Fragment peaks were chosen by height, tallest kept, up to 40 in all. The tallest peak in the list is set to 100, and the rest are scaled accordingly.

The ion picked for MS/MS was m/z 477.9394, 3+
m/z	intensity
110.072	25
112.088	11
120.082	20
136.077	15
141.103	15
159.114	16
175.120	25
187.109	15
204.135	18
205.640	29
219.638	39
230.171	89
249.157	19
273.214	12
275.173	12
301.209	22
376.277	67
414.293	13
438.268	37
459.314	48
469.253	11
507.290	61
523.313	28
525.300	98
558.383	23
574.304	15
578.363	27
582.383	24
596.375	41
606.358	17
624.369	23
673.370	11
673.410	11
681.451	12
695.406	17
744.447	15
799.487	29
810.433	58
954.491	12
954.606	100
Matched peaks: [(110.072, "immonium H"), (159.114, "int. SV-28"), (187.109, "int. SV"), (219.638, "b2^2"), (230.171, "cleaved tag"), (273.214, "a1"), (301.209, "b1"), (376.277, "y1"), (438.268, "b2"), (459.314, "y2-64"), (507.290, "b3-18"), (523.313, "y2"), (525.300, "b3"), (558.383, "y3-64"), (596.375, "a4"), (606.358, "b4-18"), (624.369, "b4"), (673.410, "y4-64"), (695.406, "b5"), (744.447, "y5-64"), (810.433, "b6")]
Call: [+229.1629]-AHSVADVM[+15.9949]K[+229.1629] (confident, 99%)
Calculated mass: 1430.7957 Da
Precursor error: +0.4 ppm
Matched intensity: 65%
Protein's organism: Cupriavidus necator
Stretches of unproven order: none

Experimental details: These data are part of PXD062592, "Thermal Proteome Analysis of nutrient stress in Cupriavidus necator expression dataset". Sampled organism(s): Cupriavidus necator H16. Recorded for this sample: strain: H16; material: cells. Protein cleavage by trypsin. What were the spectra measured on? Q Exactive. The peak lists were processed by MaxQuant, which moves fragments of known charge to their 1+ m/z.